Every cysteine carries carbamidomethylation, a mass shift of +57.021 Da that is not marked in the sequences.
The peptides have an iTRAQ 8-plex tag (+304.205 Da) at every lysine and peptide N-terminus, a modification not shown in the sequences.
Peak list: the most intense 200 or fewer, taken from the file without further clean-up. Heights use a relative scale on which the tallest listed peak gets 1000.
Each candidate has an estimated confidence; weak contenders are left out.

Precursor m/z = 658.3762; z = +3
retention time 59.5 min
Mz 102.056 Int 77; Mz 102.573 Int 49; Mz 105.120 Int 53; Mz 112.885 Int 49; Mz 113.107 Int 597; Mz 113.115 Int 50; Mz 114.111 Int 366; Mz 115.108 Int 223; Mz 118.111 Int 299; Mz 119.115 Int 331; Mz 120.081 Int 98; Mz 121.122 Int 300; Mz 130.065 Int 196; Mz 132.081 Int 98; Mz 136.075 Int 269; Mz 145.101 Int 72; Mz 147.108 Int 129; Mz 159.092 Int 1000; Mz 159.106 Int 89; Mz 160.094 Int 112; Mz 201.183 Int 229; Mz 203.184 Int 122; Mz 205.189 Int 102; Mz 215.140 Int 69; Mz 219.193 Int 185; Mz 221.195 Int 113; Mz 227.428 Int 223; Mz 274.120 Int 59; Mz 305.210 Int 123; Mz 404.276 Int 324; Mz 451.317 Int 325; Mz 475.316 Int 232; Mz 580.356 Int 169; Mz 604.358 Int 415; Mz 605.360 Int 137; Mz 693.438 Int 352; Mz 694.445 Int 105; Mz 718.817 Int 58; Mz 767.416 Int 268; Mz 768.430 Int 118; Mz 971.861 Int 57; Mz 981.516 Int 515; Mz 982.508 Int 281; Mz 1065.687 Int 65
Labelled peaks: 451.317 is y1 +K, 580.356 is y2 +E, 693.438 is y3 +L, 404.276 is b1 +V, 475.316 is b2 +A, 604.358 is b3 +E, 767.416 is b4 +Y, 981.516 is b6 +VD, 102.056 is immonium E, 136.075 is immonium Y, 159.092 is immonium W, 305.210 is cleaved tag, 113.107 is reporter ion, 113.115 is reporter ion, 114.111 is reporter ion, 115.108 is reporter ion, 118.111 is reporter ion, 119.115 is reporter ion, 121.122 is reporter ion, 160.094 is immonium W isotope, 605.360 is b3 isotope, 694.445 is y3 isotope
Top hit: VAEYVDWILEK - 0.99
Calculated monoisotopic mass: 1972.1131 Da
Intensity explained: 72%
Cleavages seen: 8 of 10
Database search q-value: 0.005
Neutral mass: 1972.107 Da
Order not fixed by the main ion series: V5-D6, W7-I8

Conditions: Sample: Capra hircus. Experimental condition: strain: Anhui white goat; material: ovary; itraq mix: prepubertal and pubertal ovaries. The proteins were cleaved with trypsin. Mass spectrometer: Q Exactive HF.